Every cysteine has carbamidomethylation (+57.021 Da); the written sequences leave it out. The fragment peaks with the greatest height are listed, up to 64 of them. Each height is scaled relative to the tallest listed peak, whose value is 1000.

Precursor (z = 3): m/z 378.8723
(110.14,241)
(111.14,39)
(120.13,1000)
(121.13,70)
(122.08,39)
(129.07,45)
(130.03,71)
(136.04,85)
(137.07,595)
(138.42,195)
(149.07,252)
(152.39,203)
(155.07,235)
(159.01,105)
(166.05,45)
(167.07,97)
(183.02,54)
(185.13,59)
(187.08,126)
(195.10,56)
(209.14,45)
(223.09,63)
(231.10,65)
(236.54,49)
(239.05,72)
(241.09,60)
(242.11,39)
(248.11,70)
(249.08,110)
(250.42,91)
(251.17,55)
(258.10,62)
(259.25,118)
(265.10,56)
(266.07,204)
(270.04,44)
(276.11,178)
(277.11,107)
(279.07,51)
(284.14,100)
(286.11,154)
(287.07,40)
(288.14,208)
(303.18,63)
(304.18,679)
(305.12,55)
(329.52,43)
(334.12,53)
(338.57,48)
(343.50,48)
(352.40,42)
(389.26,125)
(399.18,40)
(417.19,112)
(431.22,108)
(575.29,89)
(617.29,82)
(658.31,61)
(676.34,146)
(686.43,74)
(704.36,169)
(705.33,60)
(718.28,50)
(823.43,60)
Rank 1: R[+10.0083]HLTGEFEK[+8.0142] [99%]
PTMs: a heavy SILAC label on R1 and a heavy SILAC label on K9
Molecular formula: C37[13C]12H77N9[15N]6O15
Calculated monoisotopic mass: 1133.5948 Da
Precursor error: +0.2 ppm
Share of listed intensity explained: 56%
Bonds covered: 7 of 8
Source protein: GTP-binding nuclear protein Ran (RAN, P62826)
Species: Homo sapiens
Order taken from the database: R1-H2
Annotated peaks: 155.07 [y1] | 284.14 [y2] | 431.22 [y3] | 617.29 [y5] | 718.28 [y6] | 304.18 [b2] | 417.19 [b3] | 209.14 [b3^2+] | 575.29 [b5] | 288.14 [b5^2+] | 704.36 [b6] | 137.07 [y1-18] | 266.07 [y2-18] | 286.11 [b2-18] | 276.11 [a2] | 389.26 [a3] | 110.14 [imm(H)] | 120.13 [imm(F)] | 705.33 [b6 isotope]

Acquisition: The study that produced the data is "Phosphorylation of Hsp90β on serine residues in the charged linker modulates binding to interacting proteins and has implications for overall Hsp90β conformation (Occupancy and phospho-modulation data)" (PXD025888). The biological material was derived from Homo sapiens. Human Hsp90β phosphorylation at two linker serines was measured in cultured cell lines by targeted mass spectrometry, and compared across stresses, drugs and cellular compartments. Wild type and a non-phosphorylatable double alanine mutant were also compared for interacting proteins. Spectrometer: Orbitrap Fusion. Fragment m/z values are accurate only to about 0.5.